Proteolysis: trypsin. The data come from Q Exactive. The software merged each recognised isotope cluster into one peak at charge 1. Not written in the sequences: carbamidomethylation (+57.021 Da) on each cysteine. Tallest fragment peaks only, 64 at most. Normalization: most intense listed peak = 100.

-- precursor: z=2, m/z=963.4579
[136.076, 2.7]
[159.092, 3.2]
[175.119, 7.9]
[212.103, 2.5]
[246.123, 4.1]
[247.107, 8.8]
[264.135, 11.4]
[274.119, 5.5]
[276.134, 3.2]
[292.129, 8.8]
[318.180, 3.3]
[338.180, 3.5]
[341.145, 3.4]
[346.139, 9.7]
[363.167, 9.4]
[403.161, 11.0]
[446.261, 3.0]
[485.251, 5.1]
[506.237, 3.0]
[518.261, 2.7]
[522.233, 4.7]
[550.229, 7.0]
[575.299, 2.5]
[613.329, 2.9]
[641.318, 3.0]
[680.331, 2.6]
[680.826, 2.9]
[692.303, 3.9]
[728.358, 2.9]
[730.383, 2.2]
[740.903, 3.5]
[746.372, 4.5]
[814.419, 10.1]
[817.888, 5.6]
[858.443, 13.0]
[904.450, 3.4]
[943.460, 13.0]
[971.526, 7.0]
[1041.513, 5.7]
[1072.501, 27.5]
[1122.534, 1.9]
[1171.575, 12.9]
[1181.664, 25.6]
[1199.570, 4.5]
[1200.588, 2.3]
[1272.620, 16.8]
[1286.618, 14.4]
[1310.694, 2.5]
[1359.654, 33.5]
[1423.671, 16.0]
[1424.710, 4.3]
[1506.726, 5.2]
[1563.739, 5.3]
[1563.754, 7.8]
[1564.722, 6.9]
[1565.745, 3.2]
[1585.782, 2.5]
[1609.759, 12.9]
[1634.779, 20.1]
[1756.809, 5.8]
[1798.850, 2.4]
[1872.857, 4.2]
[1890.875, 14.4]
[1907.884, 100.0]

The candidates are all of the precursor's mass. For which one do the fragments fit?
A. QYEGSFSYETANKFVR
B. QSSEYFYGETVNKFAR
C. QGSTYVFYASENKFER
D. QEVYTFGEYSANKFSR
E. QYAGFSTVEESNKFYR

Answer: E

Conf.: 0.99
Labelled peaks:
136.076  immonium Y
175.119  y1
264.135  a2
274.119  b2-H2O
276.134  int AGF
292.129  b2
338.180  y2
346.139  b3-NH3
363.167  b3
403.161  b4-NH3
485.251  y3
550.229  b5-NH3
680.331  y11^2
680.826  y11^2 isotope
814.419  y6
817.888  y14^2
943.460  y7
1072.501  y8
1171.575  y9
1272.620  y10
1359.654  y11
1506.726  y12
1563.739  y13
1634.779  y14